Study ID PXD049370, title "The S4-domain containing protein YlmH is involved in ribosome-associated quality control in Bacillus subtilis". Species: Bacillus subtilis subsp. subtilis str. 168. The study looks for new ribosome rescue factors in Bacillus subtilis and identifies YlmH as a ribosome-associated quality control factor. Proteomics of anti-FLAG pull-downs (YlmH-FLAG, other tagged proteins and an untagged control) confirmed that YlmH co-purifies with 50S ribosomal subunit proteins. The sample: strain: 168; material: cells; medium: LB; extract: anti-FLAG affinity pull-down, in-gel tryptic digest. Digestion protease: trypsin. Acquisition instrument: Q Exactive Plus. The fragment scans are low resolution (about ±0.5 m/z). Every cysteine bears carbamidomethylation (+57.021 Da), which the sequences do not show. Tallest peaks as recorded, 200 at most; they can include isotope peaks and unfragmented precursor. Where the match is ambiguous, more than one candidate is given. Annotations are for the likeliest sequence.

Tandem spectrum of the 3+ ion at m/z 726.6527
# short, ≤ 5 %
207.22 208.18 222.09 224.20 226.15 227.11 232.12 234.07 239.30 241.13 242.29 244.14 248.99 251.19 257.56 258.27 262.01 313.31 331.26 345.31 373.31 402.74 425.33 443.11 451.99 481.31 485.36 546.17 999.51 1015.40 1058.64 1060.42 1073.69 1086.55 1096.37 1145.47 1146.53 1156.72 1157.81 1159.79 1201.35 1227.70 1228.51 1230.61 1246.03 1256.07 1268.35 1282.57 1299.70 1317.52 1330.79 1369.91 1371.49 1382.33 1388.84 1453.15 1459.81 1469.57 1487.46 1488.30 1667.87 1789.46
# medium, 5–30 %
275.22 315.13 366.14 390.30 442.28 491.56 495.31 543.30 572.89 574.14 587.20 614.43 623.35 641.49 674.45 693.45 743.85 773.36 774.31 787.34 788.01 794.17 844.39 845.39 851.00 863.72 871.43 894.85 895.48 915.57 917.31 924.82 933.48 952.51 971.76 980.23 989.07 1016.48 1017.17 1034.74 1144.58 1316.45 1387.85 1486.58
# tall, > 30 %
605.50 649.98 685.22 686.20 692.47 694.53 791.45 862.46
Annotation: [(275.22, "y2+ +QK"), (390.30, "y3+ +D"), (491.56, "y4+ +T"), (605.50, "y5+ +N"), (692.47, "y6+ +S"), (791.45, "y7+ +V"), (862.46, "y8+ +A"), (933.48, "y9+ +A"), (1034.74, "y10+ +T"), (924.82, "y17++"), (989.07, "y18++ +E"), (331.26, "b3+ +NSE"), (1015.40, "b9+"), (1144.58, "b10+ +E"), (572.89, "b10++"), (623.35, "b11++ +T"), (1316.45, "b12+ +A"), (1387.85, "b13+ +A"), (694.53, "b13++"), (1486.58, "b14+ +V"), (743.85, "b14++"), (787.34, "b15++ +S"), (844.39, "b16++ +N"), (894.85, "b17++ +T"), (952.51, "b18++ +D"), (1016.48, "b19++ +Q"), (258.27, "y2-NH3+"), (373.31, "y3-NH3+"), (674.45, "y6-H2O+"), (773.36, "y7-H2O+"), (845.39, "y8-NH3+"), (794.17, "y15-H2O++"), (851.00, "y16-H2O++"), (980.23, "y18-H2O++"), (313.31, "b3-H2O+"), (442.28, "b4-H2O+"), (1227.70, "b11-H2O+"), (614.43, "b11-H2O++"), (649.98, "b12-H2O++"), (574.14, "b5+ or y11-NH3++"), (685.22, "b6-H2O+ or b13-H2O++"), (693.45, "y6+ M+1"), (1145.47, "b10+ M+1"), (1228.51, "b11-H2O+ M+1"), (1317.52, "b12+ M+1"), (1388.84, "b13+ M+1"), (1487.46, "b14+ M+1")]
Potential peptides:
1. NSEENEPSQETAAVSNTDQK (prob. 0.99)
PTMs: none; Calculated mass: 2176.9356 Da; Share of listed intensity explained: 74%; Bonds covered: 13 of 19; From protein: Putative penicillin-binding protein PbpX (pbpX, O31773); Measured neutral mass: 2176.936 Da; Order not shown by the fragments: N1-S2, E4-Q9